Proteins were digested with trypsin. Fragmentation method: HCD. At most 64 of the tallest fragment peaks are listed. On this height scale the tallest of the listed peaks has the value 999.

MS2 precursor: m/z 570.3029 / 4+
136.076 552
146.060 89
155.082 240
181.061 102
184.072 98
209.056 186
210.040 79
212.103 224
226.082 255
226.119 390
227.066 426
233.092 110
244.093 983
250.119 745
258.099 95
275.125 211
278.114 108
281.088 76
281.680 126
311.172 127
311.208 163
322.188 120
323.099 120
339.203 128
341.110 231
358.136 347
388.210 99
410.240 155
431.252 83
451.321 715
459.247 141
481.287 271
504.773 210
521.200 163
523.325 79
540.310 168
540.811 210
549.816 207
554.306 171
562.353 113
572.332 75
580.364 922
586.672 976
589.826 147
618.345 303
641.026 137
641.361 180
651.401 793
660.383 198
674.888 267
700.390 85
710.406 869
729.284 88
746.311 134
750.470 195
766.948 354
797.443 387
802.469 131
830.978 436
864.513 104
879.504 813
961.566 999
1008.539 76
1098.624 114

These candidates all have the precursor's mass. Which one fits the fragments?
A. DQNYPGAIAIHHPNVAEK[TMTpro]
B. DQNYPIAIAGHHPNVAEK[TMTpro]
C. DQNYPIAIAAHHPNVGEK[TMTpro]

A fits best. Ion matches (b and y): 22 for A, 17 for B and 9 for C.

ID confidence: 99%
Assigned peaks:
  136.076 imm. Y
  155.082 int. PG
  212.103 int. PN
  226.082 b2-H2O
  226.119 int. PGA
  227.066 b2-NH3
  244.093 b2
  250.119 int. NY-CO
  275.125 int. HH
  278.114 int. NY
  281.680 y2-H2O²⁺
  311.172 int. PNV
  322.188 int. AIH
  339.203 int. PGAI
  341.110 b3-NH3
  358.136 b3
  388.210 int. IHH
  410.240 int. PGAIA
  451.321 y1
  459.247 int. AIHH
  481.287 y6²⁺
  521.200 b4
  523.325 int. PGAIAI
  540.811 y7-H2O²⁺
  549.816 y7²⁺
  562.353 y2-H2O
  580.364 y2
  586.672 y14³⁺
  618.345 y8²⁺
  641.026 y15³⁺
  641.361 y15³⁺ M+1
  651.401 y3
  674.888 y9²⁺
  710.406 y10²⁺
  729.284 b7-NH3
  746.311 b7
  750.470 y4
  766.948 y11²⁺
  802.469 y12²⁺
  830.978 y13²⁺
  864.513 y5
  879.504 y14²⁺
  961.566 y6
  1098.624 y7